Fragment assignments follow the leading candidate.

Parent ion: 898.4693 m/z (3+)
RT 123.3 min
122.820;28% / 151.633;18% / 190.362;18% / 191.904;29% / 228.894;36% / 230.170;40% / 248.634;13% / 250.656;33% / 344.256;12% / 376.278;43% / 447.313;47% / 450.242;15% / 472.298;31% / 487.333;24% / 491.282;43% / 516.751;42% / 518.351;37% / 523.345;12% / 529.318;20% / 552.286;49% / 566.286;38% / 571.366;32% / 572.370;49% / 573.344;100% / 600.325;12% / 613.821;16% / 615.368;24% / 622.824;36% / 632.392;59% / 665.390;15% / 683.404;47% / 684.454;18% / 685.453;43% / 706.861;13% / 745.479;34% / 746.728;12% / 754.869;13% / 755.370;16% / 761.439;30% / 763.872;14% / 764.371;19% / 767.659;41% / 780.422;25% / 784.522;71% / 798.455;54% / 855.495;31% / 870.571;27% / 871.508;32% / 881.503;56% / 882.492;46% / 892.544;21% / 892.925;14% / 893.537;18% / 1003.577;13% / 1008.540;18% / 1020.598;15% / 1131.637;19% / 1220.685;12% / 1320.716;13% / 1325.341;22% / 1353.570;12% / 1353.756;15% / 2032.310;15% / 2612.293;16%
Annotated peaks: 376.278 -> y(1) +K(tmt), 447.313 -> y(2) +A, 518.351 -> y(3) +A, 632.392 -> y(4) +N, 745.479 -> y(5) +I, 892.544 -> y(6) +F, 1020.598 -> y(7) +Q, 1320.716 -> y(10) +GNE, 529.318 -> b(3) +(tmt)-LGE, 780.422 -> b(5) +HN, 516.751 -> b(7)++ +ID(al), 566.286 -> b(8)++ +V, 622.824 -> b(9)++ +L, 615.368 -> y(4)-NH3, 1003.577 -> y(7)-NH3, 1131.637 -> y(8)-H2O, 613.821 -> b(9)-H2O++, 706.861 -> b(11)-H2O++, 763.872 -> b(12)-H2O++, 764.371 -> b(12)-NH3++, 892.925 -> b(14)-NH3++, 230.170 -> intact tag
Candidates, best first:
#1 (tmt)-LGEHNIDVLEGNEQFINAAK(tmt) with an aluminium ion in place of three protons (+23.958 Da) (unlocalised) | very likely, 90%
Taxon: Sus scrofa

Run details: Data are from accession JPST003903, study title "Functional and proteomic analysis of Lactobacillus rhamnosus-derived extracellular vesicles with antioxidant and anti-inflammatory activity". Sample source (organism): Lacticaseibacillus rhamnosus. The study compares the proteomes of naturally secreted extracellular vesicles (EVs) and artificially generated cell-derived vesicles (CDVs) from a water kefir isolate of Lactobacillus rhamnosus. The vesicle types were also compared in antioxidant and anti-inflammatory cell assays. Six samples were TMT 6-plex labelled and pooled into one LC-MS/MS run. Sample details: strain: BS-Pro-8 (KCTC 15876BP); material: bacterial vesicles (extracellular vesicles and cell-derived vesicles, pooled); method: TMT 6-plex, nano-LC C18, Orbitrap Exploris 480; tmt channels: extracellular vesicles and cell-derived vesicles. Digestion enzyme: trypsin. The fragmentation method was HCD.